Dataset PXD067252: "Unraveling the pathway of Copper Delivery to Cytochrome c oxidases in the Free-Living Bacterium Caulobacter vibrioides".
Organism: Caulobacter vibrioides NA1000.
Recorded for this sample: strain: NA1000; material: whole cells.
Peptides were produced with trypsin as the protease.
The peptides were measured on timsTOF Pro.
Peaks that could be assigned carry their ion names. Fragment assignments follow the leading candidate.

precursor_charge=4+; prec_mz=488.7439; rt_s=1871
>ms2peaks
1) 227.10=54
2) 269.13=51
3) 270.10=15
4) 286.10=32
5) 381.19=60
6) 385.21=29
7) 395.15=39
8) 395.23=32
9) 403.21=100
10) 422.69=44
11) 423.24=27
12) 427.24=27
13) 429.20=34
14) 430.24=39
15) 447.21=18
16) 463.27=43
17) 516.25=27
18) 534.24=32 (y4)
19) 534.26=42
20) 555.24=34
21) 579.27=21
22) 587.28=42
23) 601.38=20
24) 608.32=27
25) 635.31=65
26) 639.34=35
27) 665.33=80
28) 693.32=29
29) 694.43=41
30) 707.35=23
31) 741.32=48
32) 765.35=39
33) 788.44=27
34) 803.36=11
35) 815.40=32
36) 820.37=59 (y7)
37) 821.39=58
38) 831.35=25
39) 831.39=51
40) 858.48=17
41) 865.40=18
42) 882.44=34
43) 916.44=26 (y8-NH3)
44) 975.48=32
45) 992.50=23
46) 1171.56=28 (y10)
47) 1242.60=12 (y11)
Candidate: WC[+57.0215]LIHATHINATETER
Confidence: 0.90
Could also be: none
Chemical formula: C84H130N26O26S | Precursor error: +4.8 ppm | Intensity explained: 9% | Cleavages seen: 4 of 15 | Neutral mass: 1950.946 Da | Residues the ladder does not order: W1-H5, T7-I9, N10-T12, E13-R16